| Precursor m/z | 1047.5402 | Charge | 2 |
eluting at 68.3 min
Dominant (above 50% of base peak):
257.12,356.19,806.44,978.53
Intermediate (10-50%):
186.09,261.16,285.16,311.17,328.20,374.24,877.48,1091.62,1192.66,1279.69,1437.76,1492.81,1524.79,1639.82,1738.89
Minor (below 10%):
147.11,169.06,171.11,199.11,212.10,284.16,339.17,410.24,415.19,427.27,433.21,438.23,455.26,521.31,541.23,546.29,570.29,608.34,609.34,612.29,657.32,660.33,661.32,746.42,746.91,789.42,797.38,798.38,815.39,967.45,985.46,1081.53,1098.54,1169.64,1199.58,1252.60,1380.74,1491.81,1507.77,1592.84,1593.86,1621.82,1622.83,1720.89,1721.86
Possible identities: {"ANAVVDSGTSTITAPTSFLNK": "99%"}
Elemental formula: C90H148N24O33
Calculated mass: 2093.0641 Da
Precursor error: +0.9 ppm
Share of listed intensity explained: 88%
Bonds covered: 18 of 20
Organism: Plasmodium falciparum
Precursor neutral mass: 2093.066 Da
Peaks accounted for:
ion	m/z
y1	147.11
b2-NH3	169.06
internal AV	171.11
b2	186.09
internal PT	199.11
b3	257.12
y2	261.16
internal NAV	285.16
a4	328.20
b4-NH3	339.17
b4	356.19
y3	374.24
a5	427.27
internal PTSF	433.21
b5-NH3	438.23
b5	455.26
y4	521.31
internal PTSFL	546.29
b6	570.29
y5	608.34
b7	657.32
internal PTSFLN	660.33
y7-NH3	789.42
b9-H2O	797.38
y7	806.44
b9	815.39
y8	877.48
y9	978.53
b11-H2O	985.46
y10	1091.62
b12-H2O	1098.54
y11	1192.66
y12	1279.69
y13	1380.74
y14	1437.76
y15-NH3	1507.77
y15	1524.79
y16-H2O	1621.82
y16-H2O iso1	1622.83
y16	1639.82
y17-H2O	1720.89
y17-NH3	1721.86
y17	1738.89

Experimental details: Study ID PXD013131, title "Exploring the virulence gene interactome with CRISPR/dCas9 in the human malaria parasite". Origin (species): Plasmodium falciparum 3D7. The study identifies proteins associated with var virulence gene regulatory elements in Plasmodium falciparum by targeting a tagged, catalytically inactive Cas9 to var promoters or introns, cross-linking, and immunoprecipitating chromatin for label-free proteomics. A non-targeted dCas9 strain served as background control, with replicate immunoprecipitations per strain. The sample: strain: 3D7. The digest was prepared with trypsin. Tandem mass spectra were obtained on Q Exactive HF-X by means of HCD fragmentation.